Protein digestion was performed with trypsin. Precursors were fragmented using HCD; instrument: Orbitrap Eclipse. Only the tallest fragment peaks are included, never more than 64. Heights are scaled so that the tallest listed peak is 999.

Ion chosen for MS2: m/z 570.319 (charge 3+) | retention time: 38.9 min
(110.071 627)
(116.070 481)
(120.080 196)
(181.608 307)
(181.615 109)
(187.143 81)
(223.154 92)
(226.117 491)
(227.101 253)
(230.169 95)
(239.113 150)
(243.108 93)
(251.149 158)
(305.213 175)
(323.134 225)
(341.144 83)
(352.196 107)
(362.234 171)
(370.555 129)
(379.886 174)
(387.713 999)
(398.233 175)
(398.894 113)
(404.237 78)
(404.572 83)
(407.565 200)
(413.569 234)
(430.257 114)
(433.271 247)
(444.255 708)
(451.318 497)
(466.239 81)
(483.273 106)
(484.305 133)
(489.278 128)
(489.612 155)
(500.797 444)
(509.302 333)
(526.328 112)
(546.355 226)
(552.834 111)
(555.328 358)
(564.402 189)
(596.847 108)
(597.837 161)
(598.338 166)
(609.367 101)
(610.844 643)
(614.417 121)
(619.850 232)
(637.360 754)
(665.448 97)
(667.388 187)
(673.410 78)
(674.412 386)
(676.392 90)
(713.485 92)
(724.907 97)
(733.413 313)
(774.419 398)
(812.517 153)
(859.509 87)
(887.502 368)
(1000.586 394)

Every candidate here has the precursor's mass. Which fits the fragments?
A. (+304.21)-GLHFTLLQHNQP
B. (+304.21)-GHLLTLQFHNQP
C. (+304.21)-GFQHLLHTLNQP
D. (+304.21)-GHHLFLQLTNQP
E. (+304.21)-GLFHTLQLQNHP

C - (+304.21)-GFQHLLHTLNQP. Tally of matched b and y ions: 4 for A, 4 for B, 13 for C, 4 for D and 2 for E.

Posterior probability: 0.99
Identified fragments: {"116.070": "y1", "362.234": "b1", "509.302": "b2", "637.360": "b3", "774.419": "b4", "387.713": "b4²⁺", "887.502": "b5", "444.255": "b5²⁺", "1000.586": "b6", "500.797": "b6²⁺", "619.850": "b8²⁺", "676.392": "b9²⁺", "733.413": "b10²⁺", "226.117": "y2-H2O", "227.101": "y2-NH3", "341.144": "y3-NH3", "610.844": "b8-H2O²⁺", "667.388": "b9-H2O²⁺", "609.367": "a3", "859.509": "a5", "223.154": "int(HL-CO)", "239.113": "int(HT)", "243.108": "int(NQ)", "251.149": "int(HL)", "352.196": "int(LHT)", "466.239": "int(HTLN)", "110.071": "Imm-H", "120.080": "Imm-F", "305.213": "whole tag"}